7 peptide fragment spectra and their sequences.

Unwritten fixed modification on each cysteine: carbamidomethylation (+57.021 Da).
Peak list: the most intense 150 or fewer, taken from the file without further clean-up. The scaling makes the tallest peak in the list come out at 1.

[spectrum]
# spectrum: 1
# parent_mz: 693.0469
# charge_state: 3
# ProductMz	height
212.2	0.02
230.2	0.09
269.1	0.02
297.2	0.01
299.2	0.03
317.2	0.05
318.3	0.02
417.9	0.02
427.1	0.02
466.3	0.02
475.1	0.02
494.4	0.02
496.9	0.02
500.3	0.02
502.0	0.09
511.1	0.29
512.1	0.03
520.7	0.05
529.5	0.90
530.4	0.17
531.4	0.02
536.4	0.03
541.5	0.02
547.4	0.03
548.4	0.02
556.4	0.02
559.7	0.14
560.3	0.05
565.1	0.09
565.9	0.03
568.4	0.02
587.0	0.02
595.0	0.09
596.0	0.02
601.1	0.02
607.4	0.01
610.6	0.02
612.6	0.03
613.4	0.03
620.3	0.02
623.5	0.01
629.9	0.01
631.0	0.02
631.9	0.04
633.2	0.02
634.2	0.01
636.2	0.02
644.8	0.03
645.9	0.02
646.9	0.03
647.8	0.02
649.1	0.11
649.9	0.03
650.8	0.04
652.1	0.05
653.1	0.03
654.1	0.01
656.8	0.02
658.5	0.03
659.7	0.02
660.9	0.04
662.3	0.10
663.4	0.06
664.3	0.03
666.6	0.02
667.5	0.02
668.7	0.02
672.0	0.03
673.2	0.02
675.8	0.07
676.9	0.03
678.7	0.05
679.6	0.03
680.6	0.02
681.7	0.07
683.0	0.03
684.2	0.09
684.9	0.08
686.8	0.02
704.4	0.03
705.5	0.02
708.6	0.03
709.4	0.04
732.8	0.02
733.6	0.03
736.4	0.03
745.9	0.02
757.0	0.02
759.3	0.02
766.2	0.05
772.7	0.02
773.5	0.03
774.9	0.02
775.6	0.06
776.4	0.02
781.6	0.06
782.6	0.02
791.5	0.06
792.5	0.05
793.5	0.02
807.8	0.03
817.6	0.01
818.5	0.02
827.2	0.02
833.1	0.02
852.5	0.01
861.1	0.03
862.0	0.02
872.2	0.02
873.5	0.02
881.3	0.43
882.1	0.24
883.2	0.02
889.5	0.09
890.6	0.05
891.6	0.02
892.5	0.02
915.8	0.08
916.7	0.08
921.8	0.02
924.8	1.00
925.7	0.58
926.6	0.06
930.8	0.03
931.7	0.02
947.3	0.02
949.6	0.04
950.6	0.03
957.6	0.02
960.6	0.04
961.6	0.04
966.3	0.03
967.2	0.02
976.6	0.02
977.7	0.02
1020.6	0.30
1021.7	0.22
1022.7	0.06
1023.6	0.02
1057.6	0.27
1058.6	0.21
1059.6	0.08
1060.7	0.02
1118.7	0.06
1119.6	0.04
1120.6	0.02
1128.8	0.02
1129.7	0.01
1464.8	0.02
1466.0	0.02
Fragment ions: 230.2 (b2), 502.0 (b11-H2O++), 511.1 (b11++ or b16+++), 529.5 (y10++), 547.4 (y5), 559.7 (b12++), 565.1 (y11++), 595.0 (b13++), 613.4 (b6), 649.1 (y13++), 652.1 (b14++), 662.3 (y6), 684.2 (y14++), 708.6 (b15++), 775.6 (y7), 776.4 (y7 iso1), 781.6 (b8), 782.6 (b8 iso1), 881.3 (y18++ or b18++), 889.5 (y8), 890.6 (y8 iso1), 915.8 (y19-H2O++ or y19-NH3++), 924.8 (y19++), 949.6 (b10), 960.6 (y9), 1020.6 (b11), 1021.7 (b11 iso1), 1057.6 (y10), 1058.6 (y10 iso1), 1464.8 (y15), 1466.0 (y15 iso1)
Plausible peptides:
1) TKSPAKPAPAAPANLDTEVAK (confidence 0.99)
Formula: C91H153N25O30; Protein: PB1 domain-containing protein (CHLRE_10g430501v5, A0A2K3D9U2)

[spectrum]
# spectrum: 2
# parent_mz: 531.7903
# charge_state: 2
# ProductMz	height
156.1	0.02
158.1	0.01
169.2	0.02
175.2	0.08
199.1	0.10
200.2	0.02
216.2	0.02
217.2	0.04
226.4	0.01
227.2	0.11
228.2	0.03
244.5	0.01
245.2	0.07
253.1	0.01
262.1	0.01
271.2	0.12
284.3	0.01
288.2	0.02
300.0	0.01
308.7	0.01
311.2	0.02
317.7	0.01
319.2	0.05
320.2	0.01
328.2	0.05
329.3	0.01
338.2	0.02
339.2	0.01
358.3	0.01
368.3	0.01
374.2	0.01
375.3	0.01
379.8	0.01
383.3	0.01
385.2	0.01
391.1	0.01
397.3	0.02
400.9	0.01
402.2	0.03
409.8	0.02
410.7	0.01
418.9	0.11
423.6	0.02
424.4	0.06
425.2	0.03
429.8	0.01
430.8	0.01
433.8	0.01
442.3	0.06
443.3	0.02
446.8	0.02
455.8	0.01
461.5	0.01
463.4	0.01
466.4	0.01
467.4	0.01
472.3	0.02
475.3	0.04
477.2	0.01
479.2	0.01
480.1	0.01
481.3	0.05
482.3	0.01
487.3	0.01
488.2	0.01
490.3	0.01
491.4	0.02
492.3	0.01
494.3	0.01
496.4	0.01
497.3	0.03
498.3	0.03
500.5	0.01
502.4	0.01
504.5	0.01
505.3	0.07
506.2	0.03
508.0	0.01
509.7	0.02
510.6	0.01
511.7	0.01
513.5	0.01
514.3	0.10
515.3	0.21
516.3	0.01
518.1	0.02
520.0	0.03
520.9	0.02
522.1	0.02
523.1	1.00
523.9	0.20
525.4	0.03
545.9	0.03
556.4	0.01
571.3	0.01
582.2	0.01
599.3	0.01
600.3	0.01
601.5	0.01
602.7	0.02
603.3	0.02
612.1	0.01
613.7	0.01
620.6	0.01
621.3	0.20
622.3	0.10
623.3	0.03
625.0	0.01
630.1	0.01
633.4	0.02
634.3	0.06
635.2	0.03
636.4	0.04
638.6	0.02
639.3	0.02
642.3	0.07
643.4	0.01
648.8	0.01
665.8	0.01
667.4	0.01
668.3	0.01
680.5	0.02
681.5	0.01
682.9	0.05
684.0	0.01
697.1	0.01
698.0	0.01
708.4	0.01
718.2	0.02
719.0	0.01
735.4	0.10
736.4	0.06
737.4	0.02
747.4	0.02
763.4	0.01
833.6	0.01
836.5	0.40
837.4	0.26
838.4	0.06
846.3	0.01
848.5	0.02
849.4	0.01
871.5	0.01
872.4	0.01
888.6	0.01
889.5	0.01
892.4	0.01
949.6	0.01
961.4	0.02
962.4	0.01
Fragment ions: 175.2 (y1), 199.1 (a2), 227.2 (b2), 328.2 (b3), 418.9 (y6++), 424.4 (b4-H2O), 442.3 (b4), 443.3 (b4 iso1), 475.3 (y7++), 523.1 (precursor-H2O++), 621.3 (y4), 622.3 (y4 iso1), 735.4 (y5), 736.4 (y5 iso1), 836.5 (y6), 837.4 (y6 iso1)
Plausible peptides:
1) LLTNPWYR (confidence 0.99)
Formula: C51H75N13O12

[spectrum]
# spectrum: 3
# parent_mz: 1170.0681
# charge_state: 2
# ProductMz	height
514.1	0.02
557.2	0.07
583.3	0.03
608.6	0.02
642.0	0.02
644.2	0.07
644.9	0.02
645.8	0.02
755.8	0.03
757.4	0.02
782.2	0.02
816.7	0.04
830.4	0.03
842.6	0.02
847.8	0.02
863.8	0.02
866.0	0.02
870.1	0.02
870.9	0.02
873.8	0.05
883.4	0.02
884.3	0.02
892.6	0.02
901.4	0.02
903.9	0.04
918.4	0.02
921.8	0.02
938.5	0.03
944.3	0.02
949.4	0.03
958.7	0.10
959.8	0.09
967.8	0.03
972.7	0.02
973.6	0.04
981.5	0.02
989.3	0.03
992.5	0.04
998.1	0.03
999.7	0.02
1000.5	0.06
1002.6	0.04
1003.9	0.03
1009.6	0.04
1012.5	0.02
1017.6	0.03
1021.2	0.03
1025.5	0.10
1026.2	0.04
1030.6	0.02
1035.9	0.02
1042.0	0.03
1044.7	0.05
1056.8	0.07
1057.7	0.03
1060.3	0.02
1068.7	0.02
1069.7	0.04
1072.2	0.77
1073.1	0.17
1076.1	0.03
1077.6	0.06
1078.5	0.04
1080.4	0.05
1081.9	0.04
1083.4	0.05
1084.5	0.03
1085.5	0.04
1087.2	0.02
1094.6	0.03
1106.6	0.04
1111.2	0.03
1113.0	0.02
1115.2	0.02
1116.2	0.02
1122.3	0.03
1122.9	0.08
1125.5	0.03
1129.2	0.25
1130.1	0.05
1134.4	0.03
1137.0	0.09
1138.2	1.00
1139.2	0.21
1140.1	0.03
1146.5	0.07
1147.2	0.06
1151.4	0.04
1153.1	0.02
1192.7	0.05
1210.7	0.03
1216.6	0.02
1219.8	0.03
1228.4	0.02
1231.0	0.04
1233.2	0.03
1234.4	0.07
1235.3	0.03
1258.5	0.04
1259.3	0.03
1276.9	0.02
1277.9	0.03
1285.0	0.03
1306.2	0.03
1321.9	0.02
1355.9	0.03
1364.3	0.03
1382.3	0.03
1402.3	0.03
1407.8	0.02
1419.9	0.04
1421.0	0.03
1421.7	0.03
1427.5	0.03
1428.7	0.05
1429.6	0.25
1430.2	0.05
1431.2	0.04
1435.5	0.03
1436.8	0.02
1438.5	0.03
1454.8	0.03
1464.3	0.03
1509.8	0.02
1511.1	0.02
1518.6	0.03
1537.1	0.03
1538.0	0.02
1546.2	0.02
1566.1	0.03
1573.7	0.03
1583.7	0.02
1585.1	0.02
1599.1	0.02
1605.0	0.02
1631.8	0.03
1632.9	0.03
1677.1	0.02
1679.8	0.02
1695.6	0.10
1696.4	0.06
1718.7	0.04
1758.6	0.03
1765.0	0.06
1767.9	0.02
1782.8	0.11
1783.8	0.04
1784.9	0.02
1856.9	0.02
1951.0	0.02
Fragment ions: 557.2 (y5), 583.3 (b5), 644.2 (y6), 757.4 (y7), 830.4 (b7), 883.4 (b8-H2O), 901.4 (b8), 1000.5 (b9), 1129.2 (b10-H2O), 1130.1 (b10-H2O iso1), 1192.7 (y11), 1234.4 (b11), 1235.3 (b11 iso1), 1438.5 (y13), 1695.6 (b15), 1696.4 (b15 iso1), 1782.8 (b16), 1783.8 (b16 iso1)
Plausible peptides:
1) RPTEVSCAVM[Oxidation]SGQYLSPAELK (confidence 0.99)
Formula: C99H163N27O34S2; Protein: Uncharacterized protein (CHLRE_06g272850v5, A8HVP7)

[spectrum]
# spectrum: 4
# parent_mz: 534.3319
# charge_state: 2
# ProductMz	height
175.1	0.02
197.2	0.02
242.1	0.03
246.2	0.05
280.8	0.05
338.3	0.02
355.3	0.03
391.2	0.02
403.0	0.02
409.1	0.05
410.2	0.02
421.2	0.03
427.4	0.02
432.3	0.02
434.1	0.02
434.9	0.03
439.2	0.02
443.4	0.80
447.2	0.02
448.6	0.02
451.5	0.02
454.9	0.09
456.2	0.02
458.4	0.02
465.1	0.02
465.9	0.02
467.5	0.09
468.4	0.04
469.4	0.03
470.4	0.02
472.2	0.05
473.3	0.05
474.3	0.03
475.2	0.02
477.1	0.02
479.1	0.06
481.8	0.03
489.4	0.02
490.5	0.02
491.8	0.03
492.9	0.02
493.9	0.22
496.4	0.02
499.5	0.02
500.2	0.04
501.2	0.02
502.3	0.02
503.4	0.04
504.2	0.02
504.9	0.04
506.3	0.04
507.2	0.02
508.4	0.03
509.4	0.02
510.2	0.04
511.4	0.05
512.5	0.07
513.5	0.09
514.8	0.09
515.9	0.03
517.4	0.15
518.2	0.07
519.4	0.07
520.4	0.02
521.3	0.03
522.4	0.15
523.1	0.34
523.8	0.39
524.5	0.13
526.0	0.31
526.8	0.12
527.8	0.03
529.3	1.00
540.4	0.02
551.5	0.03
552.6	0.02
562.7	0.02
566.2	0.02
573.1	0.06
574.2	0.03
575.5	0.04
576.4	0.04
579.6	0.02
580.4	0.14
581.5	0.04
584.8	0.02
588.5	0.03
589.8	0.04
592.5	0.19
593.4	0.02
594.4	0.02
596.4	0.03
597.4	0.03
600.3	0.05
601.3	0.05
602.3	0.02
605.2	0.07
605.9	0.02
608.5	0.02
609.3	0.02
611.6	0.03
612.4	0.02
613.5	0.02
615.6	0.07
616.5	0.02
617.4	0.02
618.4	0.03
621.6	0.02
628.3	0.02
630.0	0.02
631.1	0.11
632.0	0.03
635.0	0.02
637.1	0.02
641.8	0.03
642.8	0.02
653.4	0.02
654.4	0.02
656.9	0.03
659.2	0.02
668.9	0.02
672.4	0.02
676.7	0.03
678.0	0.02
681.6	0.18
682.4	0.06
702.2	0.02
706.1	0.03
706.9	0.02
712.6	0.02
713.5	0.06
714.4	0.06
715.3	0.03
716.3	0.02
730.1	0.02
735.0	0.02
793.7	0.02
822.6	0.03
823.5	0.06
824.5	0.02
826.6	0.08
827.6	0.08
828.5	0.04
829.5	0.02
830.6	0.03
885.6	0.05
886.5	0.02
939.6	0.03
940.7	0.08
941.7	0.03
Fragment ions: 242.1 (b2), 246.2 (y2), 355.3 (b3), 472.2 (y4), 596.4 (b5), 600.3 (y5), 713.5 (y6), 822.6 (b7), 826.6 (y7), 939.6 (y8)
Plausible peptides:
1) KLLIQPEAR (confidence 0.90)
Formula: C48H86N14O13; Protein: Splicing factor 3B subunit 3 (CHLRE_08g372800v5, A0A2K3DHC5)

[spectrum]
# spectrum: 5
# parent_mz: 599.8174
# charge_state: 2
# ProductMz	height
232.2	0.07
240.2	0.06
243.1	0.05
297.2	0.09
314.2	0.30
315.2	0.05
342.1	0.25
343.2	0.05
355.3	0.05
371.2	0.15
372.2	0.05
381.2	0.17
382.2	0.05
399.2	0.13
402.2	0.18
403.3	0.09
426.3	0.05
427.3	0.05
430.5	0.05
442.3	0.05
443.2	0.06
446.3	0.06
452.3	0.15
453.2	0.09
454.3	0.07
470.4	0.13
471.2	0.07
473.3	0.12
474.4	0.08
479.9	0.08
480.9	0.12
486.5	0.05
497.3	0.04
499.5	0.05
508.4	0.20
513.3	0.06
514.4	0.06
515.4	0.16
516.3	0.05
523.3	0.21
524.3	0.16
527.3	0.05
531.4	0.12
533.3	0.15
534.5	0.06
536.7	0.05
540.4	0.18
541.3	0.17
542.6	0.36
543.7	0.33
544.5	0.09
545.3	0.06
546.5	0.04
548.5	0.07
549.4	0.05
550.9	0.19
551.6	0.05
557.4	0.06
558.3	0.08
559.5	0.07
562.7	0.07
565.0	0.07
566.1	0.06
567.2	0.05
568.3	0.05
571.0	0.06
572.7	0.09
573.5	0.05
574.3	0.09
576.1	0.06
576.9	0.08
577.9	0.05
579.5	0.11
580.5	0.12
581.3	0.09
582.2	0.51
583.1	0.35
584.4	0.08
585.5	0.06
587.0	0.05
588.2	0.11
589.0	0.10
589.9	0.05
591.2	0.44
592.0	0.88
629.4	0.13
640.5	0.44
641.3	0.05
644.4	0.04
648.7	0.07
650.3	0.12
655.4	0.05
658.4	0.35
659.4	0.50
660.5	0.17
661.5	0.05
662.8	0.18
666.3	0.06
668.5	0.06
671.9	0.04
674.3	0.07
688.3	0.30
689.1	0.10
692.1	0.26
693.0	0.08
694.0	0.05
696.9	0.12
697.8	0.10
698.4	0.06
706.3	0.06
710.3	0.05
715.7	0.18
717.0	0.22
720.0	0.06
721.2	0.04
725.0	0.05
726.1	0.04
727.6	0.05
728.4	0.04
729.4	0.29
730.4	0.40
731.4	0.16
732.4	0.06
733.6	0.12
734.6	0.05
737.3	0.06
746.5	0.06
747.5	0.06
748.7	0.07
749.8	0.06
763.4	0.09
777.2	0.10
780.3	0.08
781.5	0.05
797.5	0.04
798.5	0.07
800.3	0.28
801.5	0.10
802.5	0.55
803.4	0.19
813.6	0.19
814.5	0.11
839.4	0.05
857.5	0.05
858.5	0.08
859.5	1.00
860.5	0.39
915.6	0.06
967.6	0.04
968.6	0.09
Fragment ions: 232.2 (y2), 314.2 (a5), 342.1 (b5), 371.2 (a6), 381.2 (b6-H2O), 382.2 (b6-H2O iso1), 399.2 (b6), 402.2 (y4), 452.3 (b7-H2O), 470.4 (b7), 473.3 (y5), 523.3 (b8-H2O), 591.2 (precursor-H2O++), 655.4 (b10), 658.4 (y8), 729.4 (y9), 797.5 (b12), 800.3 (y10), 801.5 (y10 iso1), 857.5 (y11), 967.6 (b14)
Plausible peptides:
1) LGGGGGAAGGAAGLGR (confidence 0.99)
Formula: C48H83N19O17; Protein: OCRE domain-containing protein (CHLRE_04g221350v5, A0A2K3DUA0)

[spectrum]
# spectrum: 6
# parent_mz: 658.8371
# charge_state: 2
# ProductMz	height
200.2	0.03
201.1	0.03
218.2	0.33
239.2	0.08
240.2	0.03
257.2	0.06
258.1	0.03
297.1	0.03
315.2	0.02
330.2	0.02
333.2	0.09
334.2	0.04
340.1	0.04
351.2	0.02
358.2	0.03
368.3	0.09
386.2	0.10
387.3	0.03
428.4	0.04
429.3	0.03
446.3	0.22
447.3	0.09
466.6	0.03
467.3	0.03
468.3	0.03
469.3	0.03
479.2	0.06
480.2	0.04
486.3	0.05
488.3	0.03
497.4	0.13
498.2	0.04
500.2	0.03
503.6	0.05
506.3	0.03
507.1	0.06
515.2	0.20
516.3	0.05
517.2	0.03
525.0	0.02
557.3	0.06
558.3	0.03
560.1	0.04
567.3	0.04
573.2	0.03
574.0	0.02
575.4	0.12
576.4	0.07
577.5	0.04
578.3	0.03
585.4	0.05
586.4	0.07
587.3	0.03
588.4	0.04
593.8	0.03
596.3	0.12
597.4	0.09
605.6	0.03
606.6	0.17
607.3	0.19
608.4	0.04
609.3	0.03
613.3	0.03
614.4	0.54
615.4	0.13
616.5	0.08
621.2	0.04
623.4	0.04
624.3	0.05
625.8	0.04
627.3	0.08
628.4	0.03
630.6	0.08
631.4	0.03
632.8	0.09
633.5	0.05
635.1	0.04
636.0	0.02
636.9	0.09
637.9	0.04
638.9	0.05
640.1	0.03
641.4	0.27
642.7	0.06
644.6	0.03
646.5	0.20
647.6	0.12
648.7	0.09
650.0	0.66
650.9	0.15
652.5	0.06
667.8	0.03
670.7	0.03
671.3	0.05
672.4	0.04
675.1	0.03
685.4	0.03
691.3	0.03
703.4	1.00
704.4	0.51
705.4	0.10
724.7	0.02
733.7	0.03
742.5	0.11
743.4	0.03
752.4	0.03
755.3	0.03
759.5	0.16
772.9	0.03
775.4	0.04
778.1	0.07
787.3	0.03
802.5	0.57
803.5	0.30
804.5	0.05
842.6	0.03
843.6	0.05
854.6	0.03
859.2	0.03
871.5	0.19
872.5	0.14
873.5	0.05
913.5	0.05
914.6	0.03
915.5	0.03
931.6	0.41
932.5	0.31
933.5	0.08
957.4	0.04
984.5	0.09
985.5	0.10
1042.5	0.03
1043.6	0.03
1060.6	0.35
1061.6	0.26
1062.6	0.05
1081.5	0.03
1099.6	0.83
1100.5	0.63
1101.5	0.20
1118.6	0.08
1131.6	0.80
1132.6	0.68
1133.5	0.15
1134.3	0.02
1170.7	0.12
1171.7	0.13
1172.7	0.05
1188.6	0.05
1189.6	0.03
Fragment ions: 200.2 (y2-H2O), 218.2 (y2), 239.2 (b3-H2O), 257.2 (b3), 333.2 (y3), 368.3 (b4-H2O), 386.2 (b4), 387.3 (b4 iso1), 446.3 (y4), 447.3 (y4 iso1), 497.4 (b5-H2O), 515.2 (b5), 516.3 (b5 iso1), 575.4 (y5), 596.3 (b6-H2O), 614.4 (b6), 615.4 (b6 iso1), 646.5 (y6), 650.0 (precursor-H2O++), 703.4 (y7), 704.4 (y7 iso1), 742.5 (b8), 743.4 (b8 iso1), 802.5 (y8), 803.5 (y8 iso1), 871.5 (b9), 913.5 (y9-H2O), 914.6 (y9-H2O iso1), 931.6 (y9), 932.5 (y9 iso1), 984.5 (b10), 1042.5 (y10-H2O), 1060.6 (y10), 1061.6 (y10 iso1), 1081.5 (b11-H2O), 1099.6 (b11), 1100.5 (b11 iso1), 1131.6 (y11), 1132.6 (y11 iso1), 1170.7 (b12)
Plausible peptides:
1) GKAEEVGAELDAK (confidence 0.99)
Formula: C55H93N15O22; Protein: Uncharacterized protein (CHLRE_16g688050v5, A0A2K3CUK8)

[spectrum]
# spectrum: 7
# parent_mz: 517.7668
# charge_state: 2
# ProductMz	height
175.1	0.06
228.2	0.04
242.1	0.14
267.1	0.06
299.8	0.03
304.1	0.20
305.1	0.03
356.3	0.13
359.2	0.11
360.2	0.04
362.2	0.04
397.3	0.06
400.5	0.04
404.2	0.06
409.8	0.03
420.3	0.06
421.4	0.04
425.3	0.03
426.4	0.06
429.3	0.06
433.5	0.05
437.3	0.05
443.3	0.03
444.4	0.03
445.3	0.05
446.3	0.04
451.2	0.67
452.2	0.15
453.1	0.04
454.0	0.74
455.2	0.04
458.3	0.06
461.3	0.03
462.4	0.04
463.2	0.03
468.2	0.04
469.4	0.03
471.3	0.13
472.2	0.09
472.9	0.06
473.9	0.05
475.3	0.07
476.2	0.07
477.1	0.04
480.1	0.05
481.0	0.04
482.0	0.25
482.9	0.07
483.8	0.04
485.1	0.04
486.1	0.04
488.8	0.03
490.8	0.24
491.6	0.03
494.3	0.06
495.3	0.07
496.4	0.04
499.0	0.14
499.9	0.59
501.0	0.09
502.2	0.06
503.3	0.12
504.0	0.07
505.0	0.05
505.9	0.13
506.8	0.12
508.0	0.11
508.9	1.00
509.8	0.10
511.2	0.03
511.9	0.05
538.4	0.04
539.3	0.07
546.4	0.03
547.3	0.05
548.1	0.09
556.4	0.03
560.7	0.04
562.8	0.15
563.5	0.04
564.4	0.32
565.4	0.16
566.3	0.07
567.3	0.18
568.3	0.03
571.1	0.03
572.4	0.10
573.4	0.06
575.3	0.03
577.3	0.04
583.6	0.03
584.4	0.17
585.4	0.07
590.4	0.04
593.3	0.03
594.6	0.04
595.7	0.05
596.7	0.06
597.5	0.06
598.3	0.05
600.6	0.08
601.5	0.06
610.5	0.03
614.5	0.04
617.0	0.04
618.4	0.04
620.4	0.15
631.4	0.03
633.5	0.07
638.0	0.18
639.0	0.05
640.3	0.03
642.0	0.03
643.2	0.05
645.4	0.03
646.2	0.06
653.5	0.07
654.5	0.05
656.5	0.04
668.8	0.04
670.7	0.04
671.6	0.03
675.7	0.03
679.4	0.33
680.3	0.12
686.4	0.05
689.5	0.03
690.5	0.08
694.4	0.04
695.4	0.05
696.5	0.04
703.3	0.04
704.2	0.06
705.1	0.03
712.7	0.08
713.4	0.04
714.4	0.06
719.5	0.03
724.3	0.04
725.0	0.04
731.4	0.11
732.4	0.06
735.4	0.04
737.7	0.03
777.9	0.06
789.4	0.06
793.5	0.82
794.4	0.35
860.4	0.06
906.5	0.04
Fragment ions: 242.1 (b3), 304.1 (y2), 356.3 (b4), 451.2 (y3), 452.2 (y3 iso1), 454.0 (y7++), 471.3 (b5), 508.9 (precursor-H2O++), 564.4 (y4), 567.3 (b6-NH3), 568.3 (b6-NH3 iso1), 584.4 (b6), 585.4 (b6 iso1), 679.4 (y5), 680.3 (y5 iso1), 714.4 (b7-NH3), 731.4 (b7), 732.4 (b7 iso1), 793.5 (y6), 794.4 (y6 iso1), 860.4 (b8), 906.5 (y7)
Plausible peptides:
1) AGINDLFER (confidence 0.99)
Formula: C45H71N13O15; Protein: Outer dynein arm protein 1 (ODA1, A8JF70)

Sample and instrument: Species: Chlamydomonas reinhardtii. Cleaved with trypsin. Low-resolution MS/MS; allow 0.5 m/z on fragment masses.